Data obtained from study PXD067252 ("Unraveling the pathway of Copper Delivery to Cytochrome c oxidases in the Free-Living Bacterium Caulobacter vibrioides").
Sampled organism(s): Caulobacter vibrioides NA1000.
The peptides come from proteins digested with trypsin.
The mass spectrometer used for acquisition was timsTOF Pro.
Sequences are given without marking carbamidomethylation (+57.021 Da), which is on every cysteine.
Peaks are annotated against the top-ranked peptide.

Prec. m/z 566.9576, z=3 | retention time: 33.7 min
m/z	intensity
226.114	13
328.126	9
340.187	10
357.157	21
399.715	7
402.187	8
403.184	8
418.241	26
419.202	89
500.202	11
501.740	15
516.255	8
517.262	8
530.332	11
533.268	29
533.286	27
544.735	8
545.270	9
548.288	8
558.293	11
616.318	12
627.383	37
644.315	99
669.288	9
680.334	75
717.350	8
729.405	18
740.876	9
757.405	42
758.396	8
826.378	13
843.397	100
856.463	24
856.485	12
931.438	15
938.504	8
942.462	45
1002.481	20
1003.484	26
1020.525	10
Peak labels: y3 at 418.241, b3 at 419.202, b4 at 516.255, y4 at 533.268, a5 at 616.318, b5 at 644.315, y5 at 680.334, a6 at 729.405, b6 at 757.405, y6-NH3 at 826.378, y6 at 843.397, b7 at 856.463, y7 at 942.462
Putative peptide: RFDPQIVYFDKDR - confident
Theoretical neutral mass: 1697.8526 Da; Error: -0.9 ppm; Matched intensity: 63%; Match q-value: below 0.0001; Precursor neutral mass: 1697.851 Da